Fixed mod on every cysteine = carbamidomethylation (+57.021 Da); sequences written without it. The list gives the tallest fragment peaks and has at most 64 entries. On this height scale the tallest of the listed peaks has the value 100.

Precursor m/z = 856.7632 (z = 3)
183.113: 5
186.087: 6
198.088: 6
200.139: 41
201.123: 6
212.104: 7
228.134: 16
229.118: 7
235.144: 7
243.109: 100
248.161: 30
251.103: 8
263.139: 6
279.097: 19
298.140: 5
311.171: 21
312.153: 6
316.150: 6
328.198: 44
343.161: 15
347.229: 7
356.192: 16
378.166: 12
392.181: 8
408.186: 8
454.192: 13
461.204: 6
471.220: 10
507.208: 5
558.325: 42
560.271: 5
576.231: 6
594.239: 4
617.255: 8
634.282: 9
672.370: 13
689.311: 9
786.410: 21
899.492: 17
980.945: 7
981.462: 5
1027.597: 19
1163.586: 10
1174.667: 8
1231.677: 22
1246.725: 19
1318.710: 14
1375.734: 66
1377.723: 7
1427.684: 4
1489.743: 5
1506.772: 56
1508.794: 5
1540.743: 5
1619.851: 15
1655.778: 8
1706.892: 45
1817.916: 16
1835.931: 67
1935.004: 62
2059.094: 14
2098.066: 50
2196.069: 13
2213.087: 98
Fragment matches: {"183.113": "int(SL-H2O)", "186.087": "int(AN)", "200.139": "int(NI-CO)", "201.123": "int(SL)", "212.104": "int(NP)", "228.134": "int(NI)", "229.118": "int(ID)", "235.144": "int(YV-CO)", "243.109": "b3", "248.161": "y2", "251.103": "int(DY-CO)", "263.139": "int(YV)", "279.097": "int(DY)", "298.140": "int(VES-H2O)", "311.171": "int(PNV)", "316.150": "int(VES)", "328.198": "a4", "343.161": "int(NID)", "347.229": "y3", "356.192": "b4", "378.166": "int(DYV)", "392.181": "int(IDY)", "454.192": "b5-NH3", "461.204": "int(ESLM)", "471.220": "b5", "507.208": "int(DYVE)", "558.325": "y5", "617.255": "b6-NH3", "634.282": "b6", "672.370": "y6", "786.410": "y7", "899.492": "y8", "1027.597": "y9", "1163.586": "y21++", "1174.667": "y10", "1231.677": "y11", "1318.710": "y12", "1375.734": "y13", "1489.743": "y14-NH3", "1506.772": "y14", "1619.851": "y15", "1706.892": "y16", "1817.916": "y17-H2O", "1835.931": "y17", "1935.004": "y18", "2098.066": "y19", "2196.069": "y20-NH3", "2213.087": "y20"}
Best hit: GANIDYVESLMGSGFKINNPNVTK
ID confidence: 0.99
Explained intensity: 90%
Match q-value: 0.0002
Source protein: Fe-S cluster assembly protein sufA (sufA, A0A060HQK9)
Observed mass: 2567.268 Da
Order not fixed by the main ion series: G1-N3, P20-N21, T23-K24

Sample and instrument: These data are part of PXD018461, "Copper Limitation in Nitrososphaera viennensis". The sample was obtained from Nitrososphaera viennensis EN76. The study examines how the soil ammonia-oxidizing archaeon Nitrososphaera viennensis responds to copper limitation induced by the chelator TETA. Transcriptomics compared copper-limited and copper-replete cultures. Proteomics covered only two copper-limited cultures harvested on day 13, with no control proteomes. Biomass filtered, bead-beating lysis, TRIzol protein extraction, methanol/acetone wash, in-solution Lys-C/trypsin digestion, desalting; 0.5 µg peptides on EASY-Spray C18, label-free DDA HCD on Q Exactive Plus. The sample: strain: EN76; material: cells; treatment: copper limitation (TETA chelator); time: 13 days; extract: TRIzol protein extract. Protease: trypsin. MS/MS acquired on Q Exactive Plus. Charge deconvolution was applied to those fragments whose charge was readable.